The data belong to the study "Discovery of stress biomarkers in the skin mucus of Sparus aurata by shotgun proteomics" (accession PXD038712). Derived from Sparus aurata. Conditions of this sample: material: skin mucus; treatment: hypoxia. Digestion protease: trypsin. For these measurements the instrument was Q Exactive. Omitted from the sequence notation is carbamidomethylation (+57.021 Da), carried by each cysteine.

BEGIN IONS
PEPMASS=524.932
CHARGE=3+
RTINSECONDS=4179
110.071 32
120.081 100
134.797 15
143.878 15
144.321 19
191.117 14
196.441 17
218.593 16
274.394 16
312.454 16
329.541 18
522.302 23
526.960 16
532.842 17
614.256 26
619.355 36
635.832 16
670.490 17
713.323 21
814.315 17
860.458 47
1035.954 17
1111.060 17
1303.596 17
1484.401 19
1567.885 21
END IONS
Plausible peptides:
1. FAEEHVPGSPFTVR (prob. 90%)
Molecular formula: C72H105N19O21; Theoretical neutral mass: 1571.7732 Da; Bond coverage: 4 of 13
Peaks accounted for: {"120.081": "imm(F)", "860.458": "y8", "619.355": "y5", "110.071": "imm(H)", "614.256": "b5", "522.302": "y4", "713.323": "b6", "191.117": "a2"}